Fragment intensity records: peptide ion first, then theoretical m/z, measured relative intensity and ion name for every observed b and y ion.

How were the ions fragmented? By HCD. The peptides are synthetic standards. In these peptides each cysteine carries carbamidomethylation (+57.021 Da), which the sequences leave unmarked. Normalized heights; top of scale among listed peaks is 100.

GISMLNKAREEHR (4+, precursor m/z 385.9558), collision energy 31
171.113 4 b2
175.119 22 y1
312.178 14 y2
363.686 1 y5(2+)
384.879 7 y9(3+)
399.204 7 y6(2+)
428.559 8 y10(3+)
441.220 2 y3
457.570 19 y11(3+)
463.252 12 y7(2+)
520.273 45 y8(2+)
570.263 1 y4
576.815 100 y9(2+)
642.336 9 y10(2+)
685.852 1 y11(2+)

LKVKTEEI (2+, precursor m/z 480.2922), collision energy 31
132.102 30 y1
242.186 24 b2
261.145 8 y2
341.255 11 b3
350.224 2 b6(2+)
390.187 2 y3
414.745 15 b7(2+)
423.750 35 y7(2+)
469.350 3 b4
491.235 8 y4
570.397 3 b5
619.330 26 y5
699.440 9 b6
718.398 100 y6
828.483 28 b7
846.493 32 y7

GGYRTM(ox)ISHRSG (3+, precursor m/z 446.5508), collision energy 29
115.050 12 b2
163.071 3 y2
228.619 10 y4(2+)
272.135 23 y5(2+)
319.172 11 y3
328.677 4 y6(2+)
341.652 20 b6(2+)
434.215 9 b4
441.711 6 b8(2+)
452.719 5 y8(2+)
456.231 65 y4
510.240 3 b9(2+)
530.769 16 y9(2+)
535.262 8 b5
543.263 100 y5
612.301 31 y10(2+)
640.812 10 y11(2+)
656.347 22 y6
682.298 34 b6
795.382 4 b7
882.414 3 b8

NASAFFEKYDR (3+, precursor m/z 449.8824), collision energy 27
175.119 15 y1
186.087 17 b2
227.108 1 y3(2+)
273.119 1 b3
290.146 5 y2
291.156 7 y4(2+)
355.677 7 y5(2+)
429.211 64 y6(2+)
453.209 29 y3
502.745 72 y7(2+)
538.264 42 y8(2+)
581.304 21 y4
581.780 100 y9(2+)
617.299 31 y10(2+)
710.347 19 y5
857.415 18 y6
1004.484 6 y7

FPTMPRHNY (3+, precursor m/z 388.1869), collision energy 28
182.081 24 y1
245.128 5 b2
296.124 9 y2
343.672 21 y5(2+)
346.176 2 b3
409.192 17 y6(2+)
433.183 5 y3
434.218 3 b7(2+)
459.716 28 y7(2+)
477.217 1 b4
491.240 3 b8(2+)
508.243 97 y8(2+)
589.284 3 y4
686.337 100 y5
730.370 1 b6
817.377 44 y6
918.425 45 y7

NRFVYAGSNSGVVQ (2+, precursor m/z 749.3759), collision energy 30
147.076 98 y1
246.145 100 y2
271.151 6 b2
345.213 2 y3
402.235 2 y4
404.709 2 b7(2+)
418.220 4 b3
448.225 2 b8(2+)
505.246 4 b9(2+)
517.288 29 b4
548.762 14 b10(2+)
577.273 14 b11(2+)
626.807 7 b12(2+)
680.352 23 b5
747.363 1 y8
751.389 23 b6
808.410 10 b7
818.400 2 y9
895.442 10 b8
981.464 3 y10
1009.485 11 b9
1096.517 7 b10
1153.538 50 b11
1252.607 66 b12
1351.675 27 b13

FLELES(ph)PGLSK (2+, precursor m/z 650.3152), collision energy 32
147.113 14 y1
234.145 20 y2
261.160 97 b2
347.229 6 y3
390.202 55 b3
404.250 7 y4
455.718 4 y8(2+)
501.303 100 y5
503.286 5 b4
576.781 5 y10(2+)
668.302 22 y6
797.344 16 y7
910.428 49 y8
1039.471 38 y9
1152.555 8 y10

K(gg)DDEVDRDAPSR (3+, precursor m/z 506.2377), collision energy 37
175.119 11 y1
351.188 18 y6(2+)
359.204 9 y3
408.702 5 y7(2+)
430.241 27 y4
458.236 12 y8(2+)
522.757 31 y9(2+)
545.268 6 y5
580.271 56 y10(2+)
637.784 100 y11(2+)

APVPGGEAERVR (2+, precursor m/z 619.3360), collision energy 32
169.097 28 b2
175.119 6 y1
268.166 8 b3
274.187 2 y2
430.288 4 y3
485.757 100 y9(2+)
535.291 8 y10(2+)
583.817 12 y11(2+)
630.368 3 y5
808.384 1 b9
816.432 2 y7
873.454 5 y8
964.485 1 b10
970.506 48 y9
1063.553 2 b11
1069.575 6 y10

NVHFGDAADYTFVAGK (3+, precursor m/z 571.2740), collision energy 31
147.113 11 y1
204.134 39 y2
214.119 3 b2
261.158 2 y5(2+)
275.171 78 y3
311.682 3 y6(2+)
335.651 4 b6(2+)
351.178 38 b3
371.169 11 b7(2+)
374.240 50 y4
393.213 5 y7(2+)
406.688 5 b8(2+)
464.201 8 b9(2+)
498.246 19 b4
521.308 79 y5
545.733 1 b10(2+)
555.267 5 b5
596.257 3 b11(2+)
622.356 100 y6
670.294 43 b6
741.331 85 b7
749.852 1 y14(2+)
785.419 39 y7
812.369 26 b8
900.446 39 y8
927.396 61 b9
971.483 4 y9
1090.459 7 b10
1191.506 2 b11

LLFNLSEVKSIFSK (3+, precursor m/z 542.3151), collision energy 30
147.113 13 y1
227.175 80 b2
234.145 35 y2
374.244 18 b3
381.213 40 y3
494.297 14 y4
512.787 9 y9(2+)
569.329 10 y10(2+)
581.329 64 y5
626.351 45 y11(2+)
699.885 100 y12(2+)
756.427 15 y13(2+)
1251.694 10 y11

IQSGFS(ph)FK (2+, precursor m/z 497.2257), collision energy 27
147.113 8 y1
242.150 60 b2
294.181 10 y2
329.182 7 b3
440.684 6 y7(2+)
461.180 5 y3
608.248 1 y4
665.269 9 y5
752.302 100 y6
880.360 2 y7

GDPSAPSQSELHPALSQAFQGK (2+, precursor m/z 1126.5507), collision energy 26
332.193 2 y3
428.178 3 b5
479.261 2 y4
550.298 1 y5
765.389 3 y7
878.473 2 y8
912.966 30 y17(2+)
948.484 7 y18(2+)
1024.987 3 b20(2+)
1040.526 100 y20(2+)
1046.563 21 y10
1069.480 3 b11
1183.622 6 y11
1206.539 10 b12
1296.706 3 y12
1512.781 3 y14
1824.924 6 y17
1920.909 1 b19

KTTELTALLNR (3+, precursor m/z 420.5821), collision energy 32
175.119 33 y1
230.150 1 b2
258.169 4 y4(2+)
289.162 32 y2
331.198 3 b3
337.690 2 b6(2+)
402.246 100 y3
460.240 25 b4
515.330 70 y4
573.324 19 b5
586.367 64 y5
674.372 6 b6
687.415 16 y6
745.409 13 b7
858.493 2 b8